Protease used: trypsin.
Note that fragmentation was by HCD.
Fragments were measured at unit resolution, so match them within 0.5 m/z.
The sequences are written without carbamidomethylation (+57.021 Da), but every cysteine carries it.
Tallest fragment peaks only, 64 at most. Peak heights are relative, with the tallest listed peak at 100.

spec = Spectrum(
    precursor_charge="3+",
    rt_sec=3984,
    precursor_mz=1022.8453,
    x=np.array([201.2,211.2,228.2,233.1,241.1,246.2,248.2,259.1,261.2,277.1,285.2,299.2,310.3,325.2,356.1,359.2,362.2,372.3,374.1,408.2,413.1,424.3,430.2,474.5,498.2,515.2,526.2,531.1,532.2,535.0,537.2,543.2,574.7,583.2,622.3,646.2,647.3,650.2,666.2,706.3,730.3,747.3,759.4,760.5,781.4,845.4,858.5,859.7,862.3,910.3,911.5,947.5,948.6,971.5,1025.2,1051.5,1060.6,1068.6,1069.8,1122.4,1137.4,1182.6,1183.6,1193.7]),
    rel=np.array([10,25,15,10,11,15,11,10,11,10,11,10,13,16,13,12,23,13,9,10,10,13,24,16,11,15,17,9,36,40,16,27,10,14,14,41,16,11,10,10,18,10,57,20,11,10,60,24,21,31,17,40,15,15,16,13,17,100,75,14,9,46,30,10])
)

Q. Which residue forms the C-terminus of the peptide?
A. K (lysine).

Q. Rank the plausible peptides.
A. ALMNLGFDPYFEEEDINPIVLNGLNTK
Certainty: almost certain

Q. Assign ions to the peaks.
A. 248.2: y2 | 362.2: y3 | 532.2: y5 | 646.2: y6 | 759.4: y7 | 858.5: y8 | 971.5: y9 | 1068.6: y10 | 535.0: y10²⁺ | 1182.6: y11 | 706.3: y13²⁺ | 430.2: b4 | 543.2: b5 | 747.3: b7 | 862.3: b8 | 1122.4: b10 | 1051.5: y10-NH3 | 413.1: b4-NH3 | 526.2: b5-NH3 | 583.2: b6-NH3 | 730.3: b7-NH3 | 845.4: b8-NH3 | 647.3: y6 iso1 | 760.5: y7 iso1 | 1183.6: y11 iso1

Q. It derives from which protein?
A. Ribonucleoside-diphosphate reductase subunit beta (nrdF, P50621), residues 267 to 293.

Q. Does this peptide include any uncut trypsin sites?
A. No missed cleavages.

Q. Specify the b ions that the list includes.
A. b4, b5, b7, b8 and b10.

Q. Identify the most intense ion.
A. m/z 1068.6, ion y10, the last 10 residues (PIVLNGLNTK), charge 1+.